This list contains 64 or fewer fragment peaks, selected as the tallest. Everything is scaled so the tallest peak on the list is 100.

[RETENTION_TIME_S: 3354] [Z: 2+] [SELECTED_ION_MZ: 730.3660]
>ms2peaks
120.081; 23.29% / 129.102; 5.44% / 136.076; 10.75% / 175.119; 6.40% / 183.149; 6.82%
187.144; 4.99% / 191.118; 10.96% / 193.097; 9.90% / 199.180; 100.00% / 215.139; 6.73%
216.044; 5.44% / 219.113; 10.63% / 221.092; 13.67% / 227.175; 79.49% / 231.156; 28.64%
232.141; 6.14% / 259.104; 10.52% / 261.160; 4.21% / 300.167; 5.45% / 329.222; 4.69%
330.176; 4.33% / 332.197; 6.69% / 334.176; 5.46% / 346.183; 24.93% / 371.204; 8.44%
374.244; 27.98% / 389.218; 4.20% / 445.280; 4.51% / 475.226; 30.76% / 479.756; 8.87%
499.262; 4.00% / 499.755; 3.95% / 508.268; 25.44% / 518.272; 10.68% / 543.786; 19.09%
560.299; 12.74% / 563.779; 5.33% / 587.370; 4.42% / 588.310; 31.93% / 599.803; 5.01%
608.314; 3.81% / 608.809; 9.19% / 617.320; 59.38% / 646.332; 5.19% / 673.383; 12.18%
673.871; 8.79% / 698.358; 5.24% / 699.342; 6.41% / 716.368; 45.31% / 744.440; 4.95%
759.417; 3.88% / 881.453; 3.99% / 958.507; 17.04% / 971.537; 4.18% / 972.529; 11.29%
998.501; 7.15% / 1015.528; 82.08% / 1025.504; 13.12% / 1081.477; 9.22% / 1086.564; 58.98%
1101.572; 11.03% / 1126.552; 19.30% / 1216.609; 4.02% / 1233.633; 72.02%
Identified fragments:
881.453,y7
1025.504,y9
1126.552,y10
563.779,y10^2
221.092,b2
334.176,b3
129.102,y1-H2O
193.097,a2
136.076,immonium Y
Candidate: GYITGSGWAEYKK, 0.90
Mods: none; Elemental formula: C68H98N16O20; Theoretical neutral mass: 1458.7143 Da; Intensity explained: 8%; From protein: Phosphoribosylaminoimidazole-succinocarboxamide synthase (A0A0F7SQB5); Location: 124-136; Stretches of unproven order: G1-Y2, G5-S6, G7-K13

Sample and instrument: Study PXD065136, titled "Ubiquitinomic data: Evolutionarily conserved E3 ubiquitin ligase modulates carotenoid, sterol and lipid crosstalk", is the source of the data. The biological source of the sample is Phaffia rhodozyma. Experimental condition: strain: CBS 6938; genotype: wild type; material: cells; time: 12 h culture; extract: K-ε-GG ubiquitin remnant peptide enrichment. Enzymatic digestion was performed using trypsin. Fragment spectra were generated by HCD and measured on Q Exactive HF-X.